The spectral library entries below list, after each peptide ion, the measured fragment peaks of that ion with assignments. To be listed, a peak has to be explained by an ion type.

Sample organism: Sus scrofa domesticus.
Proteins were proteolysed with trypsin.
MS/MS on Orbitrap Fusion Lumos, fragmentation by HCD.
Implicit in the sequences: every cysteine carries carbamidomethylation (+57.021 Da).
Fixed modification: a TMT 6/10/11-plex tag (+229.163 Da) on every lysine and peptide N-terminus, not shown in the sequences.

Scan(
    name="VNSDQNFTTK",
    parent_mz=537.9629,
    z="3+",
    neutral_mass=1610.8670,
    mzs=np.array([120.0807, 230.1699, 301.2434, 329.2384, 376.2758, 443.2812, 477.3232, 578.3707, 645.3398, 773.3975, 887.4394]),
    intensities=np.array([0.218, 1.000, 0.157, 0.312, 0.477, 0.129, 0.297, 0.233, 0.336, 0.131, 0.106]),
    annotation=["imm F", "cleaved tag", "a1", "b1", "y1", "b2", "y2", "y3", "b4", "b5", "b6"]
)
Probability: 0.99

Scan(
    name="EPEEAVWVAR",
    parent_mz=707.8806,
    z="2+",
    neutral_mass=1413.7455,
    mzs=np.array([158.0922, 159.0914, 175.1186, 230.1697, 331.2175, 359.2126, 701.4083, 714.3508, 785.3877, 830.4519, 856.4595, 884.4560, 1056.5454]),
    intensities=np.array([0.047, 0.156, 0.183, 1.000, 0.183, 0.187, 0.070, 0.095, 0.189, 0.067, 0.043, 0.169, 0.263]),
    annotation=["y1-17", "imm W", "y1", "cleaved tag", "a1", "b1", "y6", "b4", "b5", "y7", "a6", "b6", "y9"]
)
Probability: 0.99